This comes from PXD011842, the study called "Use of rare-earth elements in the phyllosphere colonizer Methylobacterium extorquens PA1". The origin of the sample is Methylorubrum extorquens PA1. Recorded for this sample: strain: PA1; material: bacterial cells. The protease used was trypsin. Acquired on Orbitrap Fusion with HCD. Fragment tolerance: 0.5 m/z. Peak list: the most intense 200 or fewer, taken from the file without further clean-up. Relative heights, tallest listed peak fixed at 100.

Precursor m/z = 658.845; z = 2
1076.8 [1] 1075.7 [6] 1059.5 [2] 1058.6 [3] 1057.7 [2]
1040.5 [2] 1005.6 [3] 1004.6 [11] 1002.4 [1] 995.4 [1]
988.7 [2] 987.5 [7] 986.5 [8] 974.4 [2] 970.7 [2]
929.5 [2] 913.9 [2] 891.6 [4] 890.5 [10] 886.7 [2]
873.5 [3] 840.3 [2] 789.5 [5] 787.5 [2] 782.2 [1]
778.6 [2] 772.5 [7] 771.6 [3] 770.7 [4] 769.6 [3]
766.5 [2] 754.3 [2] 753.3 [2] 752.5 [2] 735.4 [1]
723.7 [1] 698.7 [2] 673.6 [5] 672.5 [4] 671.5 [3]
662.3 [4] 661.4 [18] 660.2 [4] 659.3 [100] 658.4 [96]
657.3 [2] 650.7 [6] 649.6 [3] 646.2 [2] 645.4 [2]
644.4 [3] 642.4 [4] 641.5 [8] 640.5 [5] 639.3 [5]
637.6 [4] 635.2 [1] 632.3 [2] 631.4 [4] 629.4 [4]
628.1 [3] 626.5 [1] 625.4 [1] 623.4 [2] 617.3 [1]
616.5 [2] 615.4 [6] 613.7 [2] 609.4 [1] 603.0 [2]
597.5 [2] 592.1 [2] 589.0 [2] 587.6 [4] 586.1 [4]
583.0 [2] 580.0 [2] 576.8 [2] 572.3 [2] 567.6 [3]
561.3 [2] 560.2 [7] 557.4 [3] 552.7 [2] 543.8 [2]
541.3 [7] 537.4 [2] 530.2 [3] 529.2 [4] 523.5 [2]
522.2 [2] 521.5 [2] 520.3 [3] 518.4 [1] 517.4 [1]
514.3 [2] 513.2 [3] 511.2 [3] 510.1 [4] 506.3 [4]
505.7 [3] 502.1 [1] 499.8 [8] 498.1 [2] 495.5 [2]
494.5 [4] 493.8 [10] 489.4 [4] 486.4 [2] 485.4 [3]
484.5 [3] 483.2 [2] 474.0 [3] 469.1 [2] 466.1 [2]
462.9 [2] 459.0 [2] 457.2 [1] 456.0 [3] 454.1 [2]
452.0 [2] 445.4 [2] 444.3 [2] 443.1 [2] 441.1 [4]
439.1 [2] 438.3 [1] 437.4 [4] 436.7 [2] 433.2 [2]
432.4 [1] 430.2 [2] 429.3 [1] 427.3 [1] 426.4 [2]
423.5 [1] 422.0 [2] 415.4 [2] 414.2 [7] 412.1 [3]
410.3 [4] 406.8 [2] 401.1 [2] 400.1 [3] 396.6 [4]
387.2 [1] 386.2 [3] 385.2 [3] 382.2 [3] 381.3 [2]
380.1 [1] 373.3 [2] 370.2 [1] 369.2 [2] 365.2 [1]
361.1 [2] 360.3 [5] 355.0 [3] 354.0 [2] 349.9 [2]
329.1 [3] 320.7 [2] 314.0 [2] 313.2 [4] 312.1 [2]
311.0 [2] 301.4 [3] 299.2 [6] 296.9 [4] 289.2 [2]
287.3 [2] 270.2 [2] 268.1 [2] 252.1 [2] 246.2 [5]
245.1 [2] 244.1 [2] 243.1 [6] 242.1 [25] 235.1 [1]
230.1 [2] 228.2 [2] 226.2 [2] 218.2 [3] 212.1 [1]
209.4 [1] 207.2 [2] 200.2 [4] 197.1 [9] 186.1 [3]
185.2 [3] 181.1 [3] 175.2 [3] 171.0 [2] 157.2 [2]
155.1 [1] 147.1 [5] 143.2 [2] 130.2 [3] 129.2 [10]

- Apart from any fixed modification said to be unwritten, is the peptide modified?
  No modification to report.

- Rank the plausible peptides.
  #1 GALANTQTAEAAAK [99%]

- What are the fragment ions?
  129.2 = b2 | 147.1 = y1 | 218.2 = y2 | 242.1 = b3 | 289.2 = y3 | 313.2 = b4 | 360.3 = y4 | 361.1 = y4 13C | 410.3 = b5-NH3 | 489.4 = y5 | 639.3 = b7-NH3 | 644.4 = y7-NH3 | 661.4 = y7 | 662.3 = y7 13C | 789.5 = y8 | 890.5 = y9 | 891.6 = y9 13C | 1004.6 = y10 | 1005.6 = y10 13C | 1075.7 = y11 | 1076.8 = y11 13C

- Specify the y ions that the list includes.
  y1, y2, y3, y4, y5, y7, y8, y9, y10 and y11.

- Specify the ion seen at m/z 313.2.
  m/z 313.2 is due to b4, that is, the first 4 residues (GALA), charge 1+.

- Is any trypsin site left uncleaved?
  No, none.

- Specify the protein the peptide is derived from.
  NADH-quinone oxidoreductase subunit M (KEC54_06115, A0AAX3WIE7), residues 490 to 503 (other genes whose proteins hold it: 1).